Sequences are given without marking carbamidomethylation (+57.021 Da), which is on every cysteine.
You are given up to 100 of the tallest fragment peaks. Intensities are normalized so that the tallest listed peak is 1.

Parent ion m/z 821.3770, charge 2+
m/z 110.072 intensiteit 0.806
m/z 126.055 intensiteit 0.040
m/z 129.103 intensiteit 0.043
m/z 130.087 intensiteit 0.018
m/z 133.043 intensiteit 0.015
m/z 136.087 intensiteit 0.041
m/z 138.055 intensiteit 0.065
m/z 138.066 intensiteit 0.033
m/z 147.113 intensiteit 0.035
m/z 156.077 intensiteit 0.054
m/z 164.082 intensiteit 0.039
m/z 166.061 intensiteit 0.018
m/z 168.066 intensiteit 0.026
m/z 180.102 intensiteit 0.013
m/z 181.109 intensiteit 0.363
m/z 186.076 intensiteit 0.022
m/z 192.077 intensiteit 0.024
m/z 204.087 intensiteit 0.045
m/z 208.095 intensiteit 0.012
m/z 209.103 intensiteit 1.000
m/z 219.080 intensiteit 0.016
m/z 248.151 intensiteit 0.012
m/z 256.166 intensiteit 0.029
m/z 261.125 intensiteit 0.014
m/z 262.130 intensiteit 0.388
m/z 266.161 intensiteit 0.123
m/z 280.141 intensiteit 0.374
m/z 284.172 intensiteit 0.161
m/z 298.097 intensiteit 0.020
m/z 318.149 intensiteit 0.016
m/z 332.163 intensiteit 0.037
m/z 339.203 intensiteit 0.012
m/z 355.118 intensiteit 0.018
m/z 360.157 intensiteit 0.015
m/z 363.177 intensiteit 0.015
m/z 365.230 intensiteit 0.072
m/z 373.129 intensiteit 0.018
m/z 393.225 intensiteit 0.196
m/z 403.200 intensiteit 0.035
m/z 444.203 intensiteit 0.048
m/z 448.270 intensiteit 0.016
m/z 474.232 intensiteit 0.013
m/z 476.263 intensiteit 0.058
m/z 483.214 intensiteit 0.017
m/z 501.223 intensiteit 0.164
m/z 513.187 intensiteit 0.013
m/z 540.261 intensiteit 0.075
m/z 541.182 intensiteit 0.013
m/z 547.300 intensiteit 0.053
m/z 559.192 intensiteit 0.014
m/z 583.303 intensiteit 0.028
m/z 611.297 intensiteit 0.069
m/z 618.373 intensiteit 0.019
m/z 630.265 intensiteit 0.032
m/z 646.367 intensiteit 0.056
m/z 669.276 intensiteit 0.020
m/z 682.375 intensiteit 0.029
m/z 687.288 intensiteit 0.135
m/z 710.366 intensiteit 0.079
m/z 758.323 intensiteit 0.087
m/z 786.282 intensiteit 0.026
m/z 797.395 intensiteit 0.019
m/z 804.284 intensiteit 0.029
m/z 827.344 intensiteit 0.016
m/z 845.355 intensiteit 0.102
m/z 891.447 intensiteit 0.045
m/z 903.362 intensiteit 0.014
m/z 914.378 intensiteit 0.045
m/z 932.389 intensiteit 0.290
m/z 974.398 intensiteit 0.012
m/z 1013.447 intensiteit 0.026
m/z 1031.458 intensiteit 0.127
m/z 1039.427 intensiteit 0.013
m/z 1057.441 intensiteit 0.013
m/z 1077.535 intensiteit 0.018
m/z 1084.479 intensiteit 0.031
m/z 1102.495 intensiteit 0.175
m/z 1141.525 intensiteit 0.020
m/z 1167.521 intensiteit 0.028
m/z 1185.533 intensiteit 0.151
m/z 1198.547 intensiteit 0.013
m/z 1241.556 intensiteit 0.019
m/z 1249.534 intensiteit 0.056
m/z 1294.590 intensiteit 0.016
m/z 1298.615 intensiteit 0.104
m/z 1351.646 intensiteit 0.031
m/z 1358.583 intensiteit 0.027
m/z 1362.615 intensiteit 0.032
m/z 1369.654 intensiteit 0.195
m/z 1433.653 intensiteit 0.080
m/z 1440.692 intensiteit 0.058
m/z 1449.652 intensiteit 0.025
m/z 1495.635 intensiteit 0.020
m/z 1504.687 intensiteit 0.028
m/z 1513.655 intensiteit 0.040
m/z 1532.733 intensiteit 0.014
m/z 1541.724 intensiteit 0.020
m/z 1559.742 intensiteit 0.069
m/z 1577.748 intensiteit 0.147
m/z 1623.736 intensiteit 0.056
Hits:
1. HAALM(ox)AVSSAGEGCHK (confident)
Molecular formula: C66H108N22O23S2 | Theoretical neutral mass: 1640.7399 Da | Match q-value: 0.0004 | Measured neutral mass: 1640.739 Da
Peak assignments:
110.07: imm H
129.10: y1-H2O
130.09: y1-NH3
133.04: imm C(cam)
147.11: y1
181.11: a2
209.10: b2
219.08: internal-M(ox)A
256.17: internal-AAL
261.13: internal-LM(ox)
262.13: b3-H2O
266.16: y2-H2O
280.14: b3
284.17: y2
298.10: internal-CH
318.15: internal-M(ox)AV
332.16: internal-ALM(ox)
355.12: internal-GCH
365.23: a4
393.23: b4
403.20: internal-AALM(ox)
444.20: y3
476.26: b5-CH4SO
483.21: y4-H2O
501.22: y4
540.26: b5
547.30: b6-CH4SO
583.30: a6
611.30: b6
630.27: y5
646.37: b7-CH4SO
669.28: y6-H2O
682.38: a7
687.29: y6
710.37: b7
758.32: y7
797.40: b8
827.34: y8-H2O
845.36: y8
914.38: y9-H2O
932.39: y9
1013.45: y10-H2O
1031.46: y10
1077.54: b12-CH4SO
1084.48: y11-H2O
1102.50: y11
1141.53: b12
1185.53: y12-CH4SO
1198.55: b13
1249.53: y12
1294.59: b14-CH4SO
1298.62: y13-CH4SO
1358.58: b14
1362.62: y13
1369.65: y14-CH4SO
1433.65: y14
1440.69: y15-CH4SO
1495.64: b15
1504.69: y15

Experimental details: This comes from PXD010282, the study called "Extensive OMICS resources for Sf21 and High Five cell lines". The study covers Spodoptera frugiperda and Trichoplusia ni. Experimental condition: strain: Sf21; material: cells; extract: tryptic peptides, high pH reversed-phase prefractionated; method: MaxQuant Andromeda peak list, HCD FTMS. Proteins were proteolysed with trypsin. Charge deconvolution was applied to those fragments whose charge was readable.